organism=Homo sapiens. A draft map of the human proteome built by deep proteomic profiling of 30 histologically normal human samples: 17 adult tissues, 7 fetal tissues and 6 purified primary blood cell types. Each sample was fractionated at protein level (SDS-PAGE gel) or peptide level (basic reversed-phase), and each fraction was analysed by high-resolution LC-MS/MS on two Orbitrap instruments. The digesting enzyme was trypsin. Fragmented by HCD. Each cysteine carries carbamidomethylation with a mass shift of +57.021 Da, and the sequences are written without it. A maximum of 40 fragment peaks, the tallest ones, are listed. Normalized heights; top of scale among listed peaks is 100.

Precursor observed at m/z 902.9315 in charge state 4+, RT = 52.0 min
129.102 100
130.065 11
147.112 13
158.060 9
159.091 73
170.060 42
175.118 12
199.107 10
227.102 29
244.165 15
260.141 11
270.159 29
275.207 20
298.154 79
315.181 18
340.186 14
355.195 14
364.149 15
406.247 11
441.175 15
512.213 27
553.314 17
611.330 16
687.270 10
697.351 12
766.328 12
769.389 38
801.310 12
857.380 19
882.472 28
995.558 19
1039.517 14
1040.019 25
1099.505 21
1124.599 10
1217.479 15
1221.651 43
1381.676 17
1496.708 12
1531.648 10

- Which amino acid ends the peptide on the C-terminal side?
  Lysine, K.

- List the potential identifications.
  1. WKGFSEEHNTWEPEKNLDCPELISEFMKK	confident

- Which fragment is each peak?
  147.11 → y1
275.21 → y2
406.25 → y3
553.31 → y4
769.39 → y6
882.47 → y7
995.56 → y8
1124.60 → y9
1221.65 → y10
611.33 → y10 2+
1381.68 → y11
1496.71 → y12
1039.52 → y17 2+
315.18 → b2
260.14 → b4 2+
1531.65 → b12
766.33 → b12 2+
129.10 → y1-H2O
298.15 → b2-NH3
199.11 → int EP-CO
227.10 → int EP
340.19 → int PEL
355.20 → int PEK
364.15 → int FSE
697.35 → int PEKNLD
159.09 → immonium W
1040.02 → y17 2+ isotope

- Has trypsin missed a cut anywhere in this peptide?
  3 missed, following K2, K15 and K28.

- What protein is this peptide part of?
  Chromobox protein homolog 5 (CBX5, P45973), residues 41 to 69.

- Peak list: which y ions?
  y1, y2, y3, y4, y6, y7, y8, y9, y10, y11, y12 and y17.